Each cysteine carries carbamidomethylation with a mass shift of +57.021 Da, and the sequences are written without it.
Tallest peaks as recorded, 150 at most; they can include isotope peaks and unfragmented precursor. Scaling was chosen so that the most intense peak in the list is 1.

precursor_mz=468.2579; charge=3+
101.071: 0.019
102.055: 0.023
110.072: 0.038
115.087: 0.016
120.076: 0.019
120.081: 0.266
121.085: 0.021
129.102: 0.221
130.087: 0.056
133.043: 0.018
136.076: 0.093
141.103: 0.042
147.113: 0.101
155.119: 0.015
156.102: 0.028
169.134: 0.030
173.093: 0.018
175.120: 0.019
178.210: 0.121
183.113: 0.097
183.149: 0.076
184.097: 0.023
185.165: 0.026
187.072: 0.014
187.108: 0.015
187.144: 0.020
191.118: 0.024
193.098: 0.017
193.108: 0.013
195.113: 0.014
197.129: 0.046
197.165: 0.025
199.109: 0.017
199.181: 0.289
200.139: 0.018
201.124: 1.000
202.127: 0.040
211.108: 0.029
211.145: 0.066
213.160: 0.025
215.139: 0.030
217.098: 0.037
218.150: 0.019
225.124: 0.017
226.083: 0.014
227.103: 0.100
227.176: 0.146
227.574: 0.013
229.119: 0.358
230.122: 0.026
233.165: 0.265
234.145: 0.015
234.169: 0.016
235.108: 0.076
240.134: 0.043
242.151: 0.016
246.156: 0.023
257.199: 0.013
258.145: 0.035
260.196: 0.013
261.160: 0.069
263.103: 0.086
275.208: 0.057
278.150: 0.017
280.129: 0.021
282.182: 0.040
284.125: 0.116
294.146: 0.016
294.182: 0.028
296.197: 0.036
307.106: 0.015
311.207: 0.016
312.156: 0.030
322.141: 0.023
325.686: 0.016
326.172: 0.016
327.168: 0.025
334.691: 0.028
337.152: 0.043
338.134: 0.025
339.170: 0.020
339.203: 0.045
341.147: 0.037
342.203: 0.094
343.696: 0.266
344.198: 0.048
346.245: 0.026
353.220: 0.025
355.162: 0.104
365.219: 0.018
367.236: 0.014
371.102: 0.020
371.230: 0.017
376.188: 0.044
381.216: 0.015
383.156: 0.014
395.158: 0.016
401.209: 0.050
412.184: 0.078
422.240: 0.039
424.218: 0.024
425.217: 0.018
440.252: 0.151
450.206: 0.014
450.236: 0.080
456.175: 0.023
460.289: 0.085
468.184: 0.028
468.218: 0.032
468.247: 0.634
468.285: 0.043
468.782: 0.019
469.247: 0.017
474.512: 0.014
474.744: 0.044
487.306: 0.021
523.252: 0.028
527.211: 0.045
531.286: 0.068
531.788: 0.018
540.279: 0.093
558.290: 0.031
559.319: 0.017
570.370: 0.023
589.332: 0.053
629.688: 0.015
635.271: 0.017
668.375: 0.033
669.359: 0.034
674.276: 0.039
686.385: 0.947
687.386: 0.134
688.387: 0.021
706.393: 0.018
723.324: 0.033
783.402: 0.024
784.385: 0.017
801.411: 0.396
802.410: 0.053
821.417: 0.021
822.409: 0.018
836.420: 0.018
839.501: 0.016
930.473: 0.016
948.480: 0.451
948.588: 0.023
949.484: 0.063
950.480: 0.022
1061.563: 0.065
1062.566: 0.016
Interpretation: N(deam)LILFDPENAKK
Posterior probability: 0.99
Alternatives: none
Theoretical neutral mass: 1401.7504 Da; Intensity explained: 65%; Observed mass: 1401.752 Da
Identified fragments: 102.055 (imm E) | 120.081 (imm F) | 121.085 (imm F 13C) | 129.102 (y1-H2O+) | 130.087 (y1-NH3+) | 147.113 (y1+) | 199.109 (internal PE-CO) | 199.181 (internal LI-CO) | 200.139 (internal AK) | 201.124 (a2+) | 202.127 (a2+ 13C) | 211.108 (b2-H2O+) | 227.103 (internal PE) | 227.176 (internal LI) | 229.119 (b2+) | 230.122 (b2+ 13C) | 233.165 (internal LF-CO) | 234.169 (internal LF-CO 13C) | 235.108 (internal FD-CO) | 257.199 (y2-H2O+) | 261.160 (internal LF) | 263.103 (internal FD) | 275.208 (y2+) | 334.691 (y6-H2O++) | 341.147 (internal PEN) | 342.203 (b3+) | 343.696 (y6++) | 344.198 (y6++ 13C) | 346.245 (y3+) | 376.188 (internal LFD) | 401.209 (y7++) | 412.184 (internal PENA) | 456.175 (internal DPEN) | 460.289 (y4+) | 474.744 (y8++) | 531.286 (y9++) | 531.788 (y9++ 13C) | 540.279 (internal PENAK) | 589.332 (y5+) | 668.375 (y6-H2O+) | 669.359 (y6-NH3+) | 686.385 (y6+) | 687.386 (y6+ 13C) | 688.387 (y6+ 13C2) | 783.402 (y7-H2O+) | 784.385 (y7-NH3+) | 801.411 (y7+) | 802.410 (y7+ 13C) | 930.473 (y8-H2O+) | 948.480 (y8+) | 949.484 (y8+ 13C) | 950.480 (y8+ 13C2) | 1061.563 (y9+) | 1062.566 (y9+ 13C)

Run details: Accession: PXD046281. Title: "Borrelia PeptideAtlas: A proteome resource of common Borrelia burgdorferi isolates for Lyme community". The sample comes from Borreliella burgdorferi. Conditions of this sample: run type: fraction series; strain: B31-5A4; extract: total proteome, high pH reversed-phase fractionation; fraction: fraction 1.